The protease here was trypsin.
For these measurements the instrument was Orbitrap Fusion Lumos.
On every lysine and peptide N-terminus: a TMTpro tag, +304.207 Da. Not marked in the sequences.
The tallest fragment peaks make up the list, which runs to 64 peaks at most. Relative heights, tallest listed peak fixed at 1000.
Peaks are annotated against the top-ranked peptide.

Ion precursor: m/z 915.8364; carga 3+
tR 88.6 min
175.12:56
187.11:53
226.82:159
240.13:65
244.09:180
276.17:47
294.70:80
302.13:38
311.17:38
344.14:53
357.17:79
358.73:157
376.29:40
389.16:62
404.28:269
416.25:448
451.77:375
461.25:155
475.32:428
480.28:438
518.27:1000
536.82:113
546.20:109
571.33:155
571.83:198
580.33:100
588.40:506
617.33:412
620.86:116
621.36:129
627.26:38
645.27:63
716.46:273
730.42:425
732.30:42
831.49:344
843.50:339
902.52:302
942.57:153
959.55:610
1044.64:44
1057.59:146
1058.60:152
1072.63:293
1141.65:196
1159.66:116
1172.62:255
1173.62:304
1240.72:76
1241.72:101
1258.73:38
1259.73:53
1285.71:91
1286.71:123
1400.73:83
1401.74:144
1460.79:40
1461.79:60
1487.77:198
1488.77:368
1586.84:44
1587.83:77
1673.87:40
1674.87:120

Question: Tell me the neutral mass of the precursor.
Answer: M = (m/z − 1.00728) × 3 = 2744.487 Da.

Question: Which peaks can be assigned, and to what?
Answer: y1 at 175.12 | int SV at 187.11 | int QD at 244.09 | y2 at 276.17 | int VSD at 302.13 | int DID at 344.14 | int LQD at 357.17 | a1 at 376.29 | int SVSD at 389.16 | b1 at 404.28 | y4 at 461.25 | b2 at 475.32 | y5 at 518.27 | b3 at 588.40 | y6 at 617.33 | b4 at 716.46 | y7 at 730.42 | b5 at 831.49 | y8 at 843.50 | b6 at 902.52 | y9 at 942.57 | b7 at 959.55 | a8 at 1044.64 | y10 at 1057.59 | y10 isotope at 1058.60 | b8 at 1072.63 | b9-H2O at 1141.65 | b9 at 1159.66 | y11 at 1172.62 | y11 isotope at 1173.62 | b10-H2O at 1240.72 | b10-H2O isotope at 1241.72 | b10 at 1258.73 | b10 isotope at 1259.73 | y12 at 1285.71 | y12 isotope at 1286.71 | y13 at 1400.73 | b12 at 1460.79 | b12 isotope at 1461.79 | y14 at 1487.77 | y15 at 1586.84 | y15 isotope at 1587.83 | y16 at 1673.87

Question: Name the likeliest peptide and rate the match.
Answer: {"VALQDAGLSVSDIDDVILVGGQTR": 0.99}

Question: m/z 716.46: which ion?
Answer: The identity of the m/z 716.46 peak is b4: the first 4 residues (VALQ), charge 1+.

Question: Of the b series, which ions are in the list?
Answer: b1, b2, b3, b4, b5, b6, b7, b8, b9, b10 and b12.

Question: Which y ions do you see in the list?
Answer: y1, y2, y4, y5, y6, y7, y8, y9, y10, y11, y12, y13, y14, y15 and y16.